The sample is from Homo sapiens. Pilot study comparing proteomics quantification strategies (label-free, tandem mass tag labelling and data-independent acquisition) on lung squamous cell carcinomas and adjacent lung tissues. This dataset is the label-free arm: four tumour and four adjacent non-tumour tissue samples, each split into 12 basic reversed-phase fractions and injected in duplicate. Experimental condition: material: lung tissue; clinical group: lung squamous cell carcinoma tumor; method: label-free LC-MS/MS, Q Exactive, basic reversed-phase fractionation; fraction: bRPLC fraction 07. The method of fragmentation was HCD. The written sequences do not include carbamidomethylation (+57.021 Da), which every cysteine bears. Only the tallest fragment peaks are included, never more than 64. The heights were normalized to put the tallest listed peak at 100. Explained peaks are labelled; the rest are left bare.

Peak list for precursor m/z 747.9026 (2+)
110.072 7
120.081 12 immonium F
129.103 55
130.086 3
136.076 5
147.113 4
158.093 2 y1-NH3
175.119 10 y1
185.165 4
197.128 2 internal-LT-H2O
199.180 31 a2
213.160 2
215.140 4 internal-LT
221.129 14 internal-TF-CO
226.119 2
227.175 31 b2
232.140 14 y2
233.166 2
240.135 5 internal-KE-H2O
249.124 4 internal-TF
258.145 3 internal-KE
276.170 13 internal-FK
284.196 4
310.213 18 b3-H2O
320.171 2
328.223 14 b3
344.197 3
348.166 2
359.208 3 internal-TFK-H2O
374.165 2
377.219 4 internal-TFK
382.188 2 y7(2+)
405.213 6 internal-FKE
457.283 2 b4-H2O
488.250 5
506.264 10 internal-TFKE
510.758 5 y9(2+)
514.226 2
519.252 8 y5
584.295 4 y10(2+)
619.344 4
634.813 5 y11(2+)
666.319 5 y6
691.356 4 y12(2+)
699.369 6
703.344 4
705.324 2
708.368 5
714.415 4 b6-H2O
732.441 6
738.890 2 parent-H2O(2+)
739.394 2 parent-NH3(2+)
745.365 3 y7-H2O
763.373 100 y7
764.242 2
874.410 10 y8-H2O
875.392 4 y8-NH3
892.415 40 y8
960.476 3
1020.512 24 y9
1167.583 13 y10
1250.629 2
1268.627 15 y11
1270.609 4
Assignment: ILTFKEPFGTEGR
How sure: 0.99
Molecular formula: C69H107N17O20
Backbone bonds with an ion: 10 of 12
Protein match: Glucose-6-phosphate 1-dehydrogenase (G6PD, P11413)
Position in protein: 234-246
Protein's organism: Homo sapiens
Order not fixed by the main ion series: G9-E11